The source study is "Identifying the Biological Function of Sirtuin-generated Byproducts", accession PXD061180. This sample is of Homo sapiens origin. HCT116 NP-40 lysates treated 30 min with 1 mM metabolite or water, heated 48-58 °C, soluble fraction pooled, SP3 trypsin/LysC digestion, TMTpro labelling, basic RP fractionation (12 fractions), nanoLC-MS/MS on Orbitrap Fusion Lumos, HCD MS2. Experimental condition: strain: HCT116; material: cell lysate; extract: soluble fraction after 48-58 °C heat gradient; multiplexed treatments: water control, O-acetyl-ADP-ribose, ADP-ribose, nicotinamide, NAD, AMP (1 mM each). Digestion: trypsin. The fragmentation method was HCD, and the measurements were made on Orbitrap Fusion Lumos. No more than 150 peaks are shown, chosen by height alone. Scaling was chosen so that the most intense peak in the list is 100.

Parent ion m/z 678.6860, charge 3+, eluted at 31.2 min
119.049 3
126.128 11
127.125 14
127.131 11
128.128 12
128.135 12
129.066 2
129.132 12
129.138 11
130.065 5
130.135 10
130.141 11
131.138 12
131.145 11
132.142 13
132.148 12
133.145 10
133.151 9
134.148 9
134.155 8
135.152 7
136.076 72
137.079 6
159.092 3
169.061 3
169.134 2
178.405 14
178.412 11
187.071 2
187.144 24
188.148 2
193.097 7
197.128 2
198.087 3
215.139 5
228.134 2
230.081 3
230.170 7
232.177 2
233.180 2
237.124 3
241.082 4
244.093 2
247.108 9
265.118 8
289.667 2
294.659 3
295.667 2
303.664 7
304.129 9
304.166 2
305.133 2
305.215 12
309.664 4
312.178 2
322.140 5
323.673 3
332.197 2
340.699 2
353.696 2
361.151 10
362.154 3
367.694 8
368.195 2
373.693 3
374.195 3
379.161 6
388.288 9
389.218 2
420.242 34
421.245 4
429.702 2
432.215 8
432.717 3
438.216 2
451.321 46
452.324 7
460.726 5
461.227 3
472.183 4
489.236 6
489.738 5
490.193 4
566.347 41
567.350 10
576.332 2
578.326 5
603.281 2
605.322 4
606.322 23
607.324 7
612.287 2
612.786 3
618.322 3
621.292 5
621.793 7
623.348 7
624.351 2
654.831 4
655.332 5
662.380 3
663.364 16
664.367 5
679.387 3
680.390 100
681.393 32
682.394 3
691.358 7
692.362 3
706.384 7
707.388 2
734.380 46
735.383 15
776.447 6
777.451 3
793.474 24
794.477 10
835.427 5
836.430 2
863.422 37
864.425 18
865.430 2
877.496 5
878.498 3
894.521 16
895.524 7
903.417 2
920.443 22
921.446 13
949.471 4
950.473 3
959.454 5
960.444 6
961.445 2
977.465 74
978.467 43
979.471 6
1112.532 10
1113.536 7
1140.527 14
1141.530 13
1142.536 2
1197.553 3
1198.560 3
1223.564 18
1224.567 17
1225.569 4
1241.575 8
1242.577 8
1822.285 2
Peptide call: [TMTpro]-DWQEGGYTINDK[TMTpro]
Confidence: 0.99
PTMs: a TMTpro tag on the N-terminus and a TMTpro tag on K12
Monoisotopic mass: 2033.0351 Da
Precursor mass error: +0.5 ppm
Share of listed intensity explained: 83%
Bonds covered: 11 of 11
Protein match: Long-chain-fatty-acid--CoA ligase 4 (ACSL4, O60488)
Protein's organism: Homo sapiens
Observed mass: 2033.036 Da
Interpreted peaks: 451.321: y1; 566.347: y2; 680.390: y3; 340.699: y3^2; 793.474: y4; 894.521: y5; 420.242: b1; 606.322: b2; 734.380: b3; 863.422: b4; 920.443: b5; 977.465: b6; 1140.527: b7; 1241.575: b8; 662.380: y3-H2O; 663.364: y3-NH3; 776.447: y4-NH3; 877.496: y5-NH3; 903.417: b5-NH3; 959.454: b6-H2O; 960.444: b6-NH3; 1223.564: b8-H2O; 578.326: a2; 706.384: a3; 835.427: a4; 949.471: a6; 1112.532: a7; 169.061: int(EG-H2O); 187.071: int(EG); 187.144: int(TI-CO); 197.128: int(TI-H2O); 215.139: int(TI); 228.134: int(IN); 237.124: int(YT-CO); 244.093: int(EGG); 247.108: int(YT-H2O); 265.118: int(YT); 304.129: int(GYT-H2O); 322.140: int(GYT); 379.161: int(GGYT); 136.076: Imm-Y; 159.092: Imm-W; 305.215: tag ion; 126.128: reporter ion; 127.125: reporter ion; 127.131: reporter ion; 128.128: reporter ion; 128.135: reporter ion; 129.132: reporter ion; 129.138: reporter ion; 130.135: reporter ion; 130.141: reporter ion; 131.138: reporter ion; 131.145: reporter ion; 132.142: reporter ion; 132.148: reporter ion; 133.145: reporter ion; 133.151: reporter ion; 134.148: reporter ion; 134.155: reporter ion; 135.152: reporter ion; 137.079: Imm-Y M+1; 188.148: int(TI-CO) M+1; 305.133: int(GYT-H2O) M+1; 421.245: b1 M+1; 452.324: y1 M+1; 567.350: y2 M+1; 607.324: b2 M+1; 664.367: y3-NH3 M+1; 681.393: y3 M+1; 682.394: y3 M+2; 707.388: a3 M+1; 735.383: b3 M+1; 777.451: y4-NH3 M+1; 794.477: y4 M+1; 836.430: a4 M+1; 864.425: b4 M+1; 865.430: b4 M+2; 878.498: y5-NH3 M+1; 895.524: y5 M+1; 921.446: b5 M+1; 950.473: a6 M+1; 961.445: b6-NH3 M+1; 978.467: b6 M+1; 979.471: b6 M+2; 1113.536: a7 M+1; 1141.530: b7 M+1; 1142.536: b7 M+2; 1224.567: b8-H2O M+1; 1225.569: b8-H2O M+2; 1242.577: b8 M+1